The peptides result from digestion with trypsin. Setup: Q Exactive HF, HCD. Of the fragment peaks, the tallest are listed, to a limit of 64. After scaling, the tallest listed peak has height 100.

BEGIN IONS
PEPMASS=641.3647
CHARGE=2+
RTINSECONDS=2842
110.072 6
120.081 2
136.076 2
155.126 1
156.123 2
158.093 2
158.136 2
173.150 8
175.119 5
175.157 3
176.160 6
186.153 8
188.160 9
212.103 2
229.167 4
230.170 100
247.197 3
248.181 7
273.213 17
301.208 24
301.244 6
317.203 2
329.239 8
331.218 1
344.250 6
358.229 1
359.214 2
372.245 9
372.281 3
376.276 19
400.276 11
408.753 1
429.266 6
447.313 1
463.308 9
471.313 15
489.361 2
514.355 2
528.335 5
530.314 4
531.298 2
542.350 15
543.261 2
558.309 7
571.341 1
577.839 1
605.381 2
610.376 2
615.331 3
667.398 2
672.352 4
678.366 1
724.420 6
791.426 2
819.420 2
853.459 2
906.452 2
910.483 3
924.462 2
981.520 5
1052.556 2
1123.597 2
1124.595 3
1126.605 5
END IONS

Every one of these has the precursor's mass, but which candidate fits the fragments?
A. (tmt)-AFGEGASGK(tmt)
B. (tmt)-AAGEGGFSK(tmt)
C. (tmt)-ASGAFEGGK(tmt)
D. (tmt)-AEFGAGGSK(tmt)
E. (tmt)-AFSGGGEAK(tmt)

B
A count of matched b and y ions gives 4 for A, 16 for B, 4 for C, 6 for D and 5 for E.

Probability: 99%
Fragment ions: y1 (376.276), y2 (463.308), y3 (610.376), y4 (667.398), y5 (724.420), y6 (853.459), y7 (910.483), y8 (981.520), b1 (301.208), b2 (372.245), b3 (429.266), b4 (558.309), b5 (615.331), b6 (672.352), b7 (819.420), b8 (906.452), a1 (273.213), a2 (344.250), a4 (530.314), a7 (791.426), imm. F (120.081), tag ion (230.170)